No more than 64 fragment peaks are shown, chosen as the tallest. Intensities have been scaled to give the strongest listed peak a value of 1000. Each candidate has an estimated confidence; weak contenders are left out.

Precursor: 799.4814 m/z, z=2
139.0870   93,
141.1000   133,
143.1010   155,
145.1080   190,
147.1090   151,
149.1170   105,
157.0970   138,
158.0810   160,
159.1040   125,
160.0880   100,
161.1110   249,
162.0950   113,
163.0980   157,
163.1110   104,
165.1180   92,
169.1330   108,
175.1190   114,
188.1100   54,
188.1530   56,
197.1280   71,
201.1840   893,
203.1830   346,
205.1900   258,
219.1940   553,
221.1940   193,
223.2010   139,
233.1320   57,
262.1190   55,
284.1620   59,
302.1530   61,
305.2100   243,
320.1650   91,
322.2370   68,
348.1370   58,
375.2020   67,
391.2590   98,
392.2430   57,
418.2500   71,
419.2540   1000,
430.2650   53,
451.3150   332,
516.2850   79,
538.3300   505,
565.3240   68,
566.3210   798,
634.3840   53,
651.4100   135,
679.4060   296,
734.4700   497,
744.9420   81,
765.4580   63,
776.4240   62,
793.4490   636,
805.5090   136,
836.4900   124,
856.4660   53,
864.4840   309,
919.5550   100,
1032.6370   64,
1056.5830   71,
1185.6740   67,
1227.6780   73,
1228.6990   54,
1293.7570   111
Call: [+304.2054]-NFINAPVSK[+304.2054]
Certainty: very high, 99%
Mods: an iTRAQ 8-plex tag on the N-terminus and an iTRAQ 8-plex tag on K9
Molecular formula: C59[13C]14H120N18[15N]2O19
Precursor mass error: +2.1 ppm
Matched intensity: 49%
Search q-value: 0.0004
Protein: Uncharacterized protein (PHATRDRAFT_49618, B7GB85)
Taxon: Phaeodactylum tricornutum
Neutral mass: 1596.948 Da
Residues whose order the peaks leave open: P6-S8
Matched peaks:
m/z 451.3150: y1
m/z 734.4700: y4
m/z 805.5090: y5
m/z 919.5550: y6
m/z 1032.6370: y7
m/z 419.2540: b1
m/z 566.3210: b2
m/z 679.4060: b3
m/z 793.4490: b4
m/z 864.4840: b5
m/z 776.4240: b4-NH3
m/z 391.2590: a1
m/z 538.3300: a2
m/z 651.4100: a3
m/z 765.4580: a4
m/z 836.4900: a5
m/z 169.1330: int(PV-CO)
m/z 197.1280: int(PV)
m/z 284.1620: int(PVS)
m/z 375.2020: int(FIN)
m/z 305.2100: intact tag

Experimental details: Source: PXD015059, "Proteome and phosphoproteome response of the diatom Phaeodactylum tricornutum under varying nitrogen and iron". Sample species: Phaeodactylum tricornutum. The sample: material: cells. The digestion used trypsin. The instrument was LTQ Orbitrap Velos.